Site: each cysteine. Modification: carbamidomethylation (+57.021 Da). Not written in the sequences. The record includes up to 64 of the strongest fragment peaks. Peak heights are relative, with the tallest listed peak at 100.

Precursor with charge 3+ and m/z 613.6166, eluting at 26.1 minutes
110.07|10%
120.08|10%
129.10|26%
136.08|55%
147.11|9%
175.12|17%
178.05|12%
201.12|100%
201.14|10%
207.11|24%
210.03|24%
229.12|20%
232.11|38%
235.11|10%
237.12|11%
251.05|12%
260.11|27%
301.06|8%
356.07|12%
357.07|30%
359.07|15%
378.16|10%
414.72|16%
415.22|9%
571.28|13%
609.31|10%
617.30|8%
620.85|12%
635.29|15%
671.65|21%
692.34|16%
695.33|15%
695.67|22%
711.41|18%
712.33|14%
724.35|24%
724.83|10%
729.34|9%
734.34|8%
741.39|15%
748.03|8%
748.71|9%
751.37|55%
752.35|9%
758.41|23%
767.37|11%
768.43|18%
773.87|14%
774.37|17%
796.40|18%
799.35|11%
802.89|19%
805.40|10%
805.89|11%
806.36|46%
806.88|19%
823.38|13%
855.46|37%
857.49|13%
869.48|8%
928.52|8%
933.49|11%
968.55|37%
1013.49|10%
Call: DLYDDHFKAVESM[Oxidation]PR
How sure: confident, 99%
Also possible: none in contention
Modified residues: oxidation on M13 | Calculated mass: 1837.8305 Da | Mass error: -1.4 ppm | Explained intensity: 28% | Bond coverage: 8 of 14 | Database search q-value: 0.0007 | Protein match: E3 ubiquitin-protein ligase HECTD1 (HECTD1, Q9ULT8) | Organism: Homo sapiens | Order not fixed by the main ion series: D1-L2, H6-F7, E11-P14
Assigned peaks: 110.07 = Imm-H | 120.08 = Imm-F | 136.08 = Imm-Y | 175.12 = y1 | 201.12 = a2 | 229.12 = b2 | 571.28 = y5-CH4SO | 609.31 = y10 2+ | 635.29 = y5 | 692.34 = y12-CH4SO 2+ | 724.35 = y12 2+ | 734.34 = y6 | 741.39 = y7-CH4SO | 805.40 = y7 | 933.49 = y8

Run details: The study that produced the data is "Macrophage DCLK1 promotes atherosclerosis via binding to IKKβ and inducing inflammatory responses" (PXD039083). The specimen is from Homo sapiens. Protease used: trypsin. Measured on Q Exactive Plus (HCD).